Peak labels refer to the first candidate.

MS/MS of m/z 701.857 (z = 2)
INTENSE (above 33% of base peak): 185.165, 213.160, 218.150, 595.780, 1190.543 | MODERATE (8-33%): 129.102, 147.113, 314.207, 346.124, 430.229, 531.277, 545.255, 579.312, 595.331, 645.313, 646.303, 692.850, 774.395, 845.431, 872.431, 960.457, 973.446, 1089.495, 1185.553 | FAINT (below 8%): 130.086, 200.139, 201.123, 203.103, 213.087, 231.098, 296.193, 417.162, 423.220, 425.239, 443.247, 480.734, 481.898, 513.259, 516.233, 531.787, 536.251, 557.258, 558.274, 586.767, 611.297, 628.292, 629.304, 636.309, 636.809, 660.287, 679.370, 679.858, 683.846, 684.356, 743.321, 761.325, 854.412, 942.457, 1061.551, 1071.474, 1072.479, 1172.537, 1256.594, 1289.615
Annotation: 147.113 is y1+ +K, 218.150 is y2+ +A, 430.229 is y4+ +PD, 531.277 is y5+ +T, 646.303 is y6+ +D, 774.395 is y7+ +K, 845.431 is y8+ +A, 423.220 is y8++, 960.457 is y9+ +D, 480.734 is y9++, 1089.495 is y10+ +E, 545.255 is y10++, 1190.543 is y11+ +T, 595.780 is y11++, 1289.615 is y12+ +V, 645.313 is y12++, 213.160 is b2+ +IV, 314.207 is b3+ +T, 443.247 is b4+ +E, 558.274 is b5+ +D, 629.304 is b6+ +A, 872.431 is b8+ +KD, 1185.553 is b11+ +TPD, 1256.594 is b12+ +A, 129.102 is y1-H2O+, 130.086 is y1-NH3+, 200.139 is y2-H2O+, 201.123 is y2-NH3+, 513.259 is y5-H2O+, 628.292 is y6-H2O+, 942.457 is y9-H2O+, 1071.474 is y10-H2O+, 1072.479 is y10-NH3+, 536.251 is y10-H2O++, 1172.537 is y11-H2O+, 586.767 is y11-H2O++, 636.309 is y12-H2O++, 636.809 is y12-NH3++, 296.193 is b3-H2O+, 425.239 is b4-H2O+, 611.297 is b6-H2O+, 854.412 is b8-H2O+, 185.165 is a2+, 692.850 is precursor-H2O++, 203.103 is int TE-CO, 213.087 is int PD, 231.098 is int TE, 346.124 is int TED, 417.162 is int TEDA
Top hit: IVTEDAKDTPDAK (confidence 0.99)
Mods: none | Chemical formula: C59H99N15O24 | Share of listed intensity explained: 89% | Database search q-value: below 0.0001 | Measured neutral mass: 1401.699 Da | Order not fixed by the main ion series: P10-D11

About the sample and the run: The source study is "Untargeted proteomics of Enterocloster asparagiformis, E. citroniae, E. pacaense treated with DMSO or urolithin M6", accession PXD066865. Sample details: material: cell lysate; treatment: vehicle (DMSO); time: 4 h. Cleaved with trypsin. Spectrometer: Orbitrap Fusion.